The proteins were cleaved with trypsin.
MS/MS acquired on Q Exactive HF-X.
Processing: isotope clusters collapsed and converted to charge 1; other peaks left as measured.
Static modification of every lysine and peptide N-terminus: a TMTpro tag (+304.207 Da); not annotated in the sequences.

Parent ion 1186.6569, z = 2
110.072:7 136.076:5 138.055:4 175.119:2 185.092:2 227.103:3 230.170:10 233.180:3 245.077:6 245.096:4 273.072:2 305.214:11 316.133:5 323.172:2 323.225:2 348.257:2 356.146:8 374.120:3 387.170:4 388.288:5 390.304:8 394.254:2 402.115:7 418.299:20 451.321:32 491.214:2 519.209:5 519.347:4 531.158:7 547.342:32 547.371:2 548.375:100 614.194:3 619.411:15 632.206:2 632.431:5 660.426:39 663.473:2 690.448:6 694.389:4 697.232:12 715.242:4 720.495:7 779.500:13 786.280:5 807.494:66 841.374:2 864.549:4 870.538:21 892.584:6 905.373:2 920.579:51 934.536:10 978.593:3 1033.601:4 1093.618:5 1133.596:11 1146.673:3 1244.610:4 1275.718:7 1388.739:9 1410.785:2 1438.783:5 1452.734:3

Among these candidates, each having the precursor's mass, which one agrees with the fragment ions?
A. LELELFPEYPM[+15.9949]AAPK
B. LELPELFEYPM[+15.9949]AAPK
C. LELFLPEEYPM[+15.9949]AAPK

Candidate C, LELFLPEEYPM[+15.9949]AAPK. Matches among the b and y ions: 11 for A, 11 for B and 14 for C.

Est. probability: 99%
Matched peaks: {"548.375": "y2", "807.494": "b4", "920.579": "b5", "660.426": "b3", "451.321": "y1", "547.342": "b2", "870.538": "y6-CH4SO", "418.299": "b1", "619.411": "y3", "779.500": "a4", "305.214": "cleaved tag", "934.536": "y6", "1388.739": "y10-CH4SO", "390.304": "a1", "356.146": "int(PEE)", "1275.718": "b8", "690.448": "y4", "892.584": "a5", "632.431": "a3", "1438.783": "b9", "316.133": "int(PM[+15.9949]A)", "136.076": "Imm-Y", "519.209": "int(PEEY)", "387.170": "int(PM[+15.9949]AA)", "245.096": "int(PM[+15.9949])", "519.347": "a2", "1033.601": "y7-CH4SO", "227.103": "int(PE)", "1146.673": "b7", "1452.734": "y10", "1410.785": "a9"}